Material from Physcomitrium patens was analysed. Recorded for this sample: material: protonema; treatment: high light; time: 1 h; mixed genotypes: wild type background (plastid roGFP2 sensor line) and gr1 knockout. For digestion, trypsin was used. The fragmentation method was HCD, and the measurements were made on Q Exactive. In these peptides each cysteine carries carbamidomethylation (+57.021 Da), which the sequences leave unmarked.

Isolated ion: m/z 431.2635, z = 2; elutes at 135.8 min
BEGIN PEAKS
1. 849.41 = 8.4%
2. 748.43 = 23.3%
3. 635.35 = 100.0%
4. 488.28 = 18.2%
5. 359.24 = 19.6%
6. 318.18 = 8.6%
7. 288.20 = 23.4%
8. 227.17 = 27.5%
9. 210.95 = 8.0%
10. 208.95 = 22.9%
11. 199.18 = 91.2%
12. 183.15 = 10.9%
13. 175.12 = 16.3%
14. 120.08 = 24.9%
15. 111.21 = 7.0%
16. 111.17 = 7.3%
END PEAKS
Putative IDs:
- LLFEALR, 95%
Precursor error: +0.5 ppm
Matched intensity: 85%
Backbone bonds with an ion: 6 of 6
Observed mass: 860.512 Da
Marked peaks: 120.08 is immonium F; 175.12 is y1; 199.18 is a2; 227.17 is b2; 288.20 is y2; 318.18 is y5^2+; 359.24 is y3; 488.28 is y4; 635.35 is y5; 748.43 is y6